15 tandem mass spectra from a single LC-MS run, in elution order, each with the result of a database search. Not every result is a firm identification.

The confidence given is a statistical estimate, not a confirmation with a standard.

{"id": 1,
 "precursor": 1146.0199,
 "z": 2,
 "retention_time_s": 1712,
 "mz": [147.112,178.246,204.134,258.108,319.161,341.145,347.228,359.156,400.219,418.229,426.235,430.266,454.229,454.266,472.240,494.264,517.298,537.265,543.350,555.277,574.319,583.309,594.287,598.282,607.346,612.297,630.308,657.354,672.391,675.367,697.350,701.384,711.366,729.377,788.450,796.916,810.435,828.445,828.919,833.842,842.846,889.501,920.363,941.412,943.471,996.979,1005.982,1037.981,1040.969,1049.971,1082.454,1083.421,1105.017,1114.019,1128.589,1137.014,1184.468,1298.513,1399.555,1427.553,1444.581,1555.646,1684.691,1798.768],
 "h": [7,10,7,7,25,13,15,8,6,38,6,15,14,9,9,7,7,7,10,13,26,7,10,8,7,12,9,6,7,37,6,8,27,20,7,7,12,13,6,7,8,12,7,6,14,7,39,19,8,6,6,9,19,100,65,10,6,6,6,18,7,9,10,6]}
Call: TN[Deamidated]SESDREYTNEKELM[Oxidation]SLK (98%)
Calculated mass: 2290.0271 Da; Cleavages seen: 12 of 18; Neutral mass: 2290.025 Da
Labelled peaks: y1+ at 147.11 | y3+ at 347.23 | y4+ at 494.26 | y5+ at 607.35 | y13++ at 828.92 | y17++ at 1037.98 | b8+ at 920.36 | b9+ at 1083.42 | b10+ at 1184.47 | b11+ at 1298.51 | b12+ at 1427.55 | b13+ at 1555.65 | b14+ at 1684.69 | b14++ at 842.85 | y4-CH4SO+ at 430.27 | y5-CH4SO+ at 543.35 | y6-CH4SO+ at 672.39 | y13-CH4SO++ at 796.92 | y17-CH4SO++ at 1005.98 | b14-H2O++ at 833.84 | a12+ at 1399.56 | prec-CH4SO++ at 1114.02 | prec-H2O++ at 1137.01

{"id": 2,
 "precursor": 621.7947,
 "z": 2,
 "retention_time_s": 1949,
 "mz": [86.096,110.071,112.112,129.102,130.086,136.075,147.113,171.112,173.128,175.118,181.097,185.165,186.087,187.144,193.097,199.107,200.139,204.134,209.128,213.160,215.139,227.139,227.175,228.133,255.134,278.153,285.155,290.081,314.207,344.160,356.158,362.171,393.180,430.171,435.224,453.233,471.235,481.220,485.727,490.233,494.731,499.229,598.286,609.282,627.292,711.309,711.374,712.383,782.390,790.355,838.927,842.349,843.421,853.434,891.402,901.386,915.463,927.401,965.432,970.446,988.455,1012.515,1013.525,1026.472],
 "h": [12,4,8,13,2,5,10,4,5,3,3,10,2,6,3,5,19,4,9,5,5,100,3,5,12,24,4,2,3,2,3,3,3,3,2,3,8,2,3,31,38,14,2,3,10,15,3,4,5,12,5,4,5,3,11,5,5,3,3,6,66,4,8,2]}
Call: [Delta:H(2)C(2)]-DLPTYHPDMK (85%); or another sequence or form (15%)
Calculated mass: 1241.5751 Da; Cleavages seen: 8 of 9; Neutral mass: 1241.575 Da
Labelled peaks: y1+ at 147.11 | y2+ at 278.15 | y3+ at 393.18 | y4+ at 490.23 | y5+ at 627.29 | y6+ at 790.36 | y7+ at 891.40 | y8+ at 988.46 | y8++ at 494.73 | b2+ at 255.13 | b4+ at 453.23 | b8+ at 965.43 | y1-H2O+ at 129.10 | y1-NH3+ at 130.09 | y5-H2O+ at 609.28 | y8-H2O+ at 970.45 | y8-H2O++ at 485.73 | b4-H2O+ at 435.22 | b5-H2O+ at 598.29 | a2+ at 227.14 | internal PT-CO at 171.11 | internal PT-H2O at 181.10 | internal PT at 199.11 | internal PTY-H2O at 344.16 | internal PTY at 362.17 | internal PTYH at 499.23 | internal PTYHPD at 711.31 | immonium L/I at 86.10 | immonium H at 110.07 | immonium Y at 136.08

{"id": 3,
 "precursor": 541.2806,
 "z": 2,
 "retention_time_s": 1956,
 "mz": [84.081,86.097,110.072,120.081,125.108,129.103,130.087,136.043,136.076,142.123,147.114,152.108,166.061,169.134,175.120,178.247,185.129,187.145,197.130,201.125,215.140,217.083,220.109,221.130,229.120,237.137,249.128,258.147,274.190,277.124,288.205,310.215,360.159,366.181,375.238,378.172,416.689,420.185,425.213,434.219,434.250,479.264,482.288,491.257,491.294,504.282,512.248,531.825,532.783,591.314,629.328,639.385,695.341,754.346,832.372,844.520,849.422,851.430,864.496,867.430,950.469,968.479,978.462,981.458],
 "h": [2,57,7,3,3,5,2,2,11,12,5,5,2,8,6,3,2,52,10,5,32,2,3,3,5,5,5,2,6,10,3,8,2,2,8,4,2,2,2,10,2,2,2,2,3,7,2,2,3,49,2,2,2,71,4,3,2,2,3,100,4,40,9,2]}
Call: LTLM[Dioxidation]SESLR (90%)
Calculated mass: 1080.5485 Da; Cleavages seen: 8 of 8; Neutral mass: 1080.547 Da
Labelled peaks: y1+ at 175.12 | y2+ at 288.21 | y3+ at 375.24 | y4+ at 504.28 | y5+ at 591.31 | y6+ at 754.35 | y7+ at 867.43 | y7++ at 434.22 | y8+ at 968.48 | b2+ at 215.14 | b4+ at 491.26 | y7-H2O+ at 849.42 | y7-H2O++ at 425.21 | y8-H2O+ at 950.47 | b2-H2O+ at 197.13 | b3-H2O+ at 310.22 | a2+ at 187.15 | internal SL at 201.13 | internal SE at 217.08 | internal LM[Dioxidation]-CO at 249.13 | internal LM[Dioxidation] at 277.12 | internal TLM[Dioxidation]-H2O at 360.16 | internal TLM[Dioxidation] at 378.17 | immonium L/I at 86.10

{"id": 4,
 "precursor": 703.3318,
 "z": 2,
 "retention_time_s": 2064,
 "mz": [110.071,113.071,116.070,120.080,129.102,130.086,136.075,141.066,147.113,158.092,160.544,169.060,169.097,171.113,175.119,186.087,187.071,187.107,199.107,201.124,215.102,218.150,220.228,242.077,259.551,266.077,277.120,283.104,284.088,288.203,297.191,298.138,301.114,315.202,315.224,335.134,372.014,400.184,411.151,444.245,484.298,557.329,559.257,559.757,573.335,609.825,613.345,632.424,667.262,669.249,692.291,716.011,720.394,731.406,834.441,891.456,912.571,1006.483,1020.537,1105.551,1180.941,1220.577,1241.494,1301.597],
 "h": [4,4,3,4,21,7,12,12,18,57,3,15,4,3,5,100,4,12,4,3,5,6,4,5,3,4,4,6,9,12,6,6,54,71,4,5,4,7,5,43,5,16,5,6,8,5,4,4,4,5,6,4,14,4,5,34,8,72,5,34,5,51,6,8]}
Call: none found
Neutral mass: 1404.649 Da

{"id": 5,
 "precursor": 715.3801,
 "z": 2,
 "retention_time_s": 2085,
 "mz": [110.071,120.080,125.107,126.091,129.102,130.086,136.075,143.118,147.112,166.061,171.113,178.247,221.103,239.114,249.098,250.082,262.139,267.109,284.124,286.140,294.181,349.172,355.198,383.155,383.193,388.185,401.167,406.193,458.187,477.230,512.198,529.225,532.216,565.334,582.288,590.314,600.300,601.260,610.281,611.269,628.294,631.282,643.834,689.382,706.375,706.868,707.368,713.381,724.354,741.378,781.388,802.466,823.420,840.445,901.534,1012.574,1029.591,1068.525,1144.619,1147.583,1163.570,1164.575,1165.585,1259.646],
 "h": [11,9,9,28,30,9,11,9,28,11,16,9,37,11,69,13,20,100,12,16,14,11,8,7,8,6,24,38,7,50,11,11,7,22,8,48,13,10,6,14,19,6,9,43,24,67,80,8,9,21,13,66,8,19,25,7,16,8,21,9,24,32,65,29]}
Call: [Acetyl]-KDDQVIVLAGSDK (90%)
Calculated mass: 1428.7460 Da; Cleavages seen: 12 of 12; Neutral mass: 1428.746 Da
Labelled peaks: y1+ at 147.11 | y2+ at 262.14 | y3+ at 349.17 | y4+ at 406.19 | y5+ at 477.23 | y6+ at 590.31 | y7+ at 689.38 | y8+ at 802.47 | y9+ at 901.53 | y10+ at 1029.59 | y11+ at 1144.62 | y12+ at 1259.65 | b1+ at 171.11 | b2+ at 286.14 | b3+ at 401.17 | b4+ at 529.23 | b5+ at 628.29 | b6+ at 741.38 | b7+ at 840.45 | y1-H2O+ at 129.10 | y1-NH3+ at 130.09 | y4-H2O+ at 388.19 | y10-NH3+ at 1012.57 | b3-H2O+ at 383.16 | b4-NH3+ at 512.20 | b5-H2O+ at 610.28 | b5-NH3+ at 611.27 | b6-NH3+ at 724.35 | b7-NH3+ at 823.42 | a1+ at 143.12 | a5+ at 600.30 | a6+ at 713.38 | prec-H2O++ at 706.38 | prec-NH3++ at 706.87 | internal DDQV at 458.19 | prec-NH3++ iso1 at 707.37

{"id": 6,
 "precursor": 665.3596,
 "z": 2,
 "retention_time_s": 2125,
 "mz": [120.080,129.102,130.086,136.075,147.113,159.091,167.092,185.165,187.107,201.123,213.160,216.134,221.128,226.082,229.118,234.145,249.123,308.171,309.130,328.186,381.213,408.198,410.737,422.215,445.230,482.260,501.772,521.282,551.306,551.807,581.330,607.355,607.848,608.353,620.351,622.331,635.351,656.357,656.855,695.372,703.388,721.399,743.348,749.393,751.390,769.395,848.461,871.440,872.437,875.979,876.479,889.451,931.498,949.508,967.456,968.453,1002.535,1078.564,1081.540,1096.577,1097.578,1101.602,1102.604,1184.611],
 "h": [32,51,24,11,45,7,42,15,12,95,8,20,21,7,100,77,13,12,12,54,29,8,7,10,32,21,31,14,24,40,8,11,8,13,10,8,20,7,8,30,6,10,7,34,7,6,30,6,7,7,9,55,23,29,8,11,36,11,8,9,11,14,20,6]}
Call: DIVLH[Carbamidomethyl]NVTFSK (90%)
Calculated mass: 1328.7089 Da; Cleavages seen: 10 of 10; Neutral mass: 1328.705 Da
Labelled peaks: y1+ at 147.11 | y2+ at 234.15 | y3+ at 381.21 | y4+ at 482.26 | y5+ at 581.33 | y6+ at 695.37 | y7+ at 889.45 | y7++ at 445.23 | y8+ at 1002.54 | y8++ at 501.77 | y9+ at 1101.60 | y9++ at 551.31 | y10++ at 607.85 | b2+ at 229.12 | b3+ at 328.19 | b5+ at 635.35 | b6+ at 749.39 | b7+ at 848.46 | b8+ at 949.51 | b9+ at 1096.58 | y1-H2O+ at 129.10 | y1-NH3+ at 130.09 | y2-H2O+ at 216.13 | y7-H2O+ at 871.44 | b8-H2O+ at 931.50 | b9-H2O+ at 1078.56 | a2+ at 201.12 | a5+ at 607.36 | a6+ at 721.40 | prec-H2O++ at 656.36 | internal IV-CO at 185.17 | internal IV at 213.16 | internal TF-CO at 221.13 | internal TF at 249.12 | internal LH[Carbamidomethyl] at 308.17 | internal H[Carbamidomethyl]N at 309.13 | internal H[Carbamidomethyl]NV at 408.20 | internal LH[Carbamidomethyl]N at 422.22 | internal VLH[Carbamidomethyl]N at 521.28 | immonium F at 120.08 | prec-H2O++ iso1 at 656.86 | b9+ iso1 at 1097.58

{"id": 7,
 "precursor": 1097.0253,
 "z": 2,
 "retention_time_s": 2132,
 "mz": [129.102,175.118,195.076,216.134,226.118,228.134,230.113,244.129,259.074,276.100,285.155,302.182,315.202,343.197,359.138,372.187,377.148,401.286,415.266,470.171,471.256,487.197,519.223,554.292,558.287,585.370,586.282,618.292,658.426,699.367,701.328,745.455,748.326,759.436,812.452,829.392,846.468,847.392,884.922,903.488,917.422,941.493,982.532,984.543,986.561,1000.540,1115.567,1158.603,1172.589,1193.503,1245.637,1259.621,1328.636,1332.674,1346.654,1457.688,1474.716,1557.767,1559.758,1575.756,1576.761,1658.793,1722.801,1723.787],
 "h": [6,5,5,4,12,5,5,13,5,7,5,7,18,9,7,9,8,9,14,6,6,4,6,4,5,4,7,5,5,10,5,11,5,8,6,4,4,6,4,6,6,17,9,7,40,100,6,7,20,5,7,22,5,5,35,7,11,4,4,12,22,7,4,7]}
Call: VSGVQM[Oxidation]TQSSGDPGSSS[Formyl]GVLIR (35%); or VSGVQM[Oxidation]TQSSGDPGSS[Formyl]SGVLIR (35%); or another sequence or form (30%)
The peaks do not settle the modification site.
Neutral mass: 2192.036 Da
Labelled peaks (first sequence): y1+ at 175.12 | y3+ at 401.29 | y7+ at 759.44 | y8+ at 846.47 | y9+ at 903.49 | y10+ at 1000.54 | y11+ at 1115.57 | y11++ at 558.29 | y12+ at 1172.59 | y13+ at 1259.62 | y14+ at 1346.65 | y15+ at 1474.72 | y16+ at 1575.76 | y17+ at 1722.80 | b3+ at 244.13 | b4+ at 343.20 | b5+ at 471.26 | b6+ at 618.29 | b8+ at 847.39 | b12+ at 1193.50 | y10-H2O+ at 982.53 | y14-H2O+ at 1328.64 | y15-NH3+ at 1457.69 | y17-CH4SO+ at 1658.79 | b3-H2O+ at 226.12 | b6-CH4SO+ at 554.29 | b7-H2O+ at 701.33 | b8-H2O+ at 829.39 | a3+ at 216.13 | a4+ at 315.20 | internal VQ at 228.13 | internal TQ at 230.11 | internal QM[Oxidation] at 276.10 | internal GVQ at 285.16 | internal QM[Oxidation]T-H2O at 359.14 | internal SGVQ at 372.19 | internal QM[Oxidation]T at 377.15 | y16+ iso1 at 1576.76

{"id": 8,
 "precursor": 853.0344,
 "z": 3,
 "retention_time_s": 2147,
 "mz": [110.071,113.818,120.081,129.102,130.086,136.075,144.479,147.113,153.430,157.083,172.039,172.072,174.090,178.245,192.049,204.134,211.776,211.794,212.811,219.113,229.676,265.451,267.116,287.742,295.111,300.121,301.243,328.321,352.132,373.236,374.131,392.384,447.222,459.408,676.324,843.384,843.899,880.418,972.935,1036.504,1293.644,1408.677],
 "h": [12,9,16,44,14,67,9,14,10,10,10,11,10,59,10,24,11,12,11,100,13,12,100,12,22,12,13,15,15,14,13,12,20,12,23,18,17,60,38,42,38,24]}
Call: YMGNFSGDNYN[Deamidated]EKGVGFTQNEGK (85%); or YMGNFSGDN[Deamidated]YNEKGVGFTQNEGK (10%)
The peaks do not settle the modification site.
Calculated mass: 2556.0863 Da; Cleavages seen: 12 of 22; Neutral mass: 2556.081 Da
Labelled peaks (first sequence): y1+ at 147.11 | y2+ at 204.13 | y4+ at 447.22 | y6+ at 676.32 | y8+ at 880.42 | y10+ at 1036.50 | y12+ at 1293.64 | y13+ at 1408.68 | y15++ at 843.38 | y18++ at 972.94 | b2+ at 295.11 | b3+ at 352.13 | y1-H2O+ at 129.10 | y1-NH3+ at 130.09 | a2+ at 267.12 | internal GN at 172.07 | internal SGDN at 374.13 | immonium F at 120.08 | immonium Y at 136.08

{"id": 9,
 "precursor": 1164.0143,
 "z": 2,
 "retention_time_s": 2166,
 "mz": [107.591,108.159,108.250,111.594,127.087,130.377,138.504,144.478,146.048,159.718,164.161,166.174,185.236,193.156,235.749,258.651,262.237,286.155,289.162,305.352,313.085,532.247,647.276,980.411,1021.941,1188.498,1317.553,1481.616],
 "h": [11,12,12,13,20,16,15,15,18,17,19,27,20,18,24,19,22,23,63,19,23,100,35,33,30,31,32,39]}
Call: VWFTGQQYEHATTMN[Deamidated]QDNR (85%); or another sequence or form (15%)
Calculated mass: 2326.0073 Da; Cleavages seen: 7 of 18; Neutral mass: 2326.014 Da
Labelled peaks: y2+ at 289.16 | y4+ at 532.25 | y5+ at 647.28 | y8+ at 980.41 | y10+ at 1188.50 | y11+ at 1317.55 | b2+ at 286.16

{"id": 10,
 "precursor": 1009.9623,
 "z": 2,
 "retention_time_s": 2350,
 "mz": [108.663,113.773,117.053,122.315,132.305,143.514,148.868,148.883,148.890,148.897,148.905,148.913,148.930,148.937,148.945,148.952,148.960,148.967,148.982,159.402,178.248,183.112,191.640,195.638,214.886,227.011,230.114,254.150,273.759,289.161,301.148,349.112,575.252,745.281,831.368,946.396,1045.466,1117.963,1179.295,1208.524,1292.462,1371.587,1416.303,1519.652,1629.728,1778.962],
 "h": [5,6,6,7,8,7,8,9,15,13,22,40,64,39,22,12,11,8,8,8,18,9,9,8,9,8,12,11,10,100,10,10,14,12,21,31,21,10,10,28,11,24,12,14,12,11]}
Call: VTATQFYYVDNAAGNN[Deamidated]NR (90%)
Calculated mass: 2017.9130 Da; Cleavages seen: 7 of 17; Neutral mass: 2017.910 Da
Labelled peaks: y2+ at 289.16 | y5+ at 575.25 | y8+ at 831.37 | y9+ at 946.40 | y10+ at 1045.47 | y11+ at 1208.52 | y12+ at 1371.59 | b2-H2O+ at 183.11 | b3-H2O+ at 254.15 | internal ATQ at 301.15

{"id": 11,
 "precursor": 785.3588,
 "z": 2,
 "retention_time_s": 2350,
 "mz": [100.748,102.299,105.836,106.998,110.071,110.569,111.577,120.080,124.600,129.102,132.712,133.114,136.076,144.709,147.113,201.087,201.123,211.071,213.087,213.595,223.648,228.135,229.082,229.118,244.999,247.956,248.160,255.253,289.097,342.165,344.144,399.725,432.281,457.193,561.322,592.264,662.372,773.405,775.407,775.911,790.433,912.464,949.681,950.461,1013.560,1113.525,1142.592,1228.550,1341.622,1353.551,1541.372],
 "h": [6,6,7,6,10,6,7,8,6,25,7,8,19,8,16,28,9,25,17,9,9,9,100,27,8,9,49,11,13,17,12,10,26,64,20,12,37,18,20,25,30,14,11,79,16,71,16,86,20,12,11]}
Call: [Acetyl]-ADIDYC[Carbamidomethyl]QTEALTK (90%)
Calculated mass: 1568.7028 Da; Cleavages seen: 10 of 12; Neutral mass: 1568.703 Da
Labelled peaks: y1+ at 147.11 | y2+ at 248.16 | y4+ at 432.28 | y5+ at 561.32 | y6+ at 662.37 | y7+ at 790.43 | y8+ at 950.46 | y9+ at 1113.53 | y10+ at 1228.55 | b2+ at 229.08 | b3+ at 342.17 | b4+ at 457.19 | y1-H2O+ at 129.10 | y7-NH3+ at 773.41 | b2-H2O+ at 211.07 | a2+ at 201.09 | internal DI-CO at 201.12 | internal DI at 229.12 | internal C[Carbamidomethyl]Q at 289.10 | internal DID at 344.14 | immonium Y at 136.08

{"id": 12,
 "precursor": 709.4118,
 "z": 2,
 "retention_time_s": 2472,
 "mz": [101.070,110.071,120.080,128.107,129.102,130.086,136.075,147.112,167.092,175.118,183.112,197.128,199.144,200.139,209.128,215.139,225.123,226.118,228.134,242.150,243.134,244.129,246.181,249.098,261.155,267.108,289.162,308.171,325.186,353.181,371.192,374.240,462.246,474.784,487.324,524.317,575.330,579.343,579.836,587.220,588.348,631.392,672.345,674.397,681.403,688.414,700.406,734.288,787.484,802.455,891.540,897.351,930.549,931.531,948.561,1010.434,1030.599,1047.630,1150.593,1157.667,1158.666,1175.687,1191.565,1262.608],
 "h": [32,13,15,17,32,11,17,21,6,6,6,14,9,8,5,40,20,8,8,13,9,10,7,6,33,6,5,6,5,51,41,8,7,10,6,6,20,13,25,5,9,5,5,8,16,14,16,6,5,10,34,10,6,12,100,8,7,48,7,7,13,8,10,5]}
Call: ELQVGPLH[Carbamidomethyl]LLNK (90%)
Calculated mass: 1416.8089 Da; Cleavages seen: 9 of 11; Neutral mass: 1416.809 Da
Labelled peaks: y1+ at 147.11 | y2+ at 261.16 | y3+ at 374.24 | y4+ at 487.32 | y5+ at 681.40 | y7+ at 891.54 | y8+ at 948.56 | y8++ at 474.78 | y9+ at 1047.63 | y9++ at 524.32 | y10+ at 1175.69 | y10++ at 588.35 | b2+ at 243.13 | b3+ at 371.19 | b10+ at 1157.67 | y1-H2O+ at 129.10 | y1-NH3+ at 130.09 | y2-NH3+ at 244.13 | y8-NH3+ at 931.53 | y9-NH3+ at 1030.60 | y10-NH3+ at 1158.67 | y10-NH3++ at 579.84 | b2-H2O+ at 225.12 | b3-H2O+ at 353.18 | a2+ at 215.14 | prec-H2O++ at 700.41 | internal QV-CO at 200.14 | internal QV at 228.13 | internal LQ at 242.15 | internal LH[Carbamidomethyl] at 308.17 | internal GPLH[Carbamidomethyl] at 462.25 | internal PLH[Carbamidomethyl]LL at 631.39 | immonium Q at 101.07 | immonium H at 110.07

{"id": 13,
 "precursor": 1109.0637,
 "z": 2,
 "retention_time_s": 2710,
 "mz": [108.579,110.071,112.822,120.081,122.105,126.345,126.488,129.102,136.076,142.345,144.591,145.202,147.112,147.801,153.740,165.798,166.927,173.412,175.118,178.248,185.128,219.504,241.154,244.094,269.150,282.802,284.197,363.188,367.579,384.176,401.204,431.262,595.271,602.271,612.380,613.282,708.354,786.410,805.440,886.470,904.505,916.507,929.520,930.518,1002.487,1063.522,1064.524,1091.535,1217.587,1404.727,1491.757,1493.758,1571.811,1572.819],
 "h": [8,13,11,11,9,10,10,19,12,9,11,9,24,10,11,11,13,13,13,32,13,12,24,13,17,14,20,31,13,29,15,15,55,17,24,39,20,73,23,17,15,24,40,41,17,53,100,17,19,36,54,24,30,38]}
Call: [Delta:H(2)C(2)]-ELDQTISGLNTDVSNLKTDK (40%); or another sequence or form (60%)
Neutral mass: 2216.113 Da
Labelled peaks: y1+ at 147.11 | y3+ at 363.19 | y7+ at 805.44 | y8+ at 904.51 | y13+ at 1404.73 | y14+ at 1491.76 | b2+ at 269.15 | b3+ at 384.18 | b5+ at 613.28 | y1-H2O+ at 129.10 | y11-NH3+ at 1217.59 | b5-H2O+ at 595.27 | b6-H2O+ at 708.35 | a2+ at 241.15

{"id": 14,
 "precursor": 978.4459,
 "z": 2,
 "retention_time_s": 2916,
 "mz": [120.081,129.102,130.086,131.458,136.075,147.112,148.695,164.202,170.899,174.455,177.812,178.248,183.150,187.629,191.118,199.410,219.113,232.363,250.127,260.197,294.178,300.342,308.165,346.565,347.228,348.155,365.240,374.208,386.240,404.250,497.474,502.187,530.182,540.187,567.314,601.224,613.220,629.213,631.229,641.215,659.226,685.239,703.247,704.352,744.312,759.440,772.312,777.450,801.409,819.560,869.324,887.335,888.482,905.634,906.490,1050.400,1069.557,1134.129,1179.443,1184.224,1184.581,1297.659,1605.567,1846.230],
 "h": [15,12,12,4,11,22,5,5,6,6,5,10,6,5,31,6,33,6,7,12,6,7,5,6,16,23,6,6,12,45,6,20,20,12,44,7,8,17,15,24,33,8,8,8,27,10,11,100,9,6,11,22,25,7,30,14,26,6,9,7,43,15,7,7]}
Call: AFEASELDYEPLYGSLK with an aluminium ion in place of three protons (+23.958 Da) (unlocalised) (90%)
Neutral mass: 1954.877 Da
Labelled peaks: y1+ at 147.11 | y2+ at 260.20 | y3+ at 347.23 | y4+ at 404.25 | y5+ at 567.31 | y7+ at 777.45 | y8+ at 906.49 | y9+ at 1069.56 | y10+ at 1184.58 | y11+ at 1297.66 | b2+ at 219.11 | b3+ at 348.16 | b6+ at 659.23 | b7+ at 772.31 | b8+ at 887.34 | b9+ at 1050.40 | b10+ at 1179.44 | y1-H2O+ at 129.10 | y1-NH3+ at 130.09 | y4-H2O+ at 386.24 | y7-H2O+ at 759.44 | y8-H2O+ at 888.48 | b6-H2O+ at 641.22 | b8-H2O+ at 869.32 | a2+ at 191.12 | a6+ at 631.23 | a7+ at 744.31 | internal PLY at 374.21 | immonium F at 120.08 | immonium Y at 136.08

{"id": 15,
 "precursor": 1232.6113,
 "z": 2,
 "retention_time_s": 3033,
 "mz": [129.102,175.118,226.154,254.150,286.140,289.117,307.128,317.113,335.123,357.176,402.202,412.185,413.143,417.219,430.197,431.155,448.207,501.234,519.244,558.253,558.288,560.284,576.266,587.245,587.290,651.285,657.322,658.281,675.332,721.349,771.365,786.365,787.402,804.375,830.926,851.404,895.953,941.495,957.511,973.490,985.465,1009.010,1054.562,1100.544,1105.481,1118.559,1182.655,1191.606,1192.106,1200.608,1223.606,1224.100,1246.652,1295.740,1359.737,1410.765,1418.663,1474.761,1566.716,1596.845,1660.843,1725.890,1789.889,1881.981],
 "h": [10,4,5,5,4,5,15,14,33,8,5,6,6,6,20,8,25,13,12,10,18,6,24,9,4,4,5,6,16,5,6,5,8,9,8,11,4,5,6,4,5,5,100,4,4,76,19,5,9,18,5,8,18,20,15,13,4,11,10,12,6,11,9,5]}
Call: [Acetyl]-EYLAGVEWDIKPGITVSM[Oxidation]GGQR (80%); or another sequence or form (20%)
Neutral mass: 2463.208 Da
Labelled peaks: y1+ at 175.12 | y4+ at 417.22 | y6+ at 651.29 | y8+ at 851.40 | y11+ at 1118.56 | y12+ at 1246.65 | y13+ at 1359.74 | y14+ at 1474.76 | y15+ at 1660.84 | y15++ at 830.93 | y16+ at 1789.89 | y18++ at 973.49 | y19++ at 1009.01 | b2+ at 335.12 | b3+ at 448.21 | b4+ at 519.24 | b5+ at 576.27 | b6+ at 675.33 | b7+ at 804.38 | b9+ at 1105.48 | y6-CH4SO+ at 587.29 | y8-CH4SO+ at 787.40 | y10-CH4SO+ at 957.51 | y11-CH4SO+ at 1054.56 | y11-H2O+ at 1100.54 | y12-CH4SO+ at 1182.66 | y13-CH4SO+ at 1295.74 | y14-CH4SO+ at 1410.77 | y15-CH4SO+ at 1596.85 | y16-CH4SO+ at 1725.89 | y18-CH4SO+ at 1881.98 | y18-CH4SO++ at 941.50 | b2-H2O+ at 317.11 | b3-H2O+ at 430.20 | b4-H2O+ at 501.23 | b5-H2O+ at 558.25 | b6-H2O+ at 657.32 | b7-H2O+ at 786.37 | a2+ at 307.13 | prec-CH4SO++ at 1200.61 | prec-H2O++ at 1223.61 | prec-NH3++ at 1224.10 | internal KP at 226.15 | internal GVE at 286.14 | internal AGVE at 357.18 | internal EWD-H2O at 413.14 | internal EWD at 431.16

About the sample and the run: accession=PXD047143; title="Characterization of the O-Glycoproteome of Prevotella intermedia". The sample analysed here came from Prevotella intermedia ATCC 25611 = DSM 20706. Sample details: strain: ATCC 25611. Enzymatic digestion was performed using trypsin. Spectra from Orbitrap Fusion Lumos.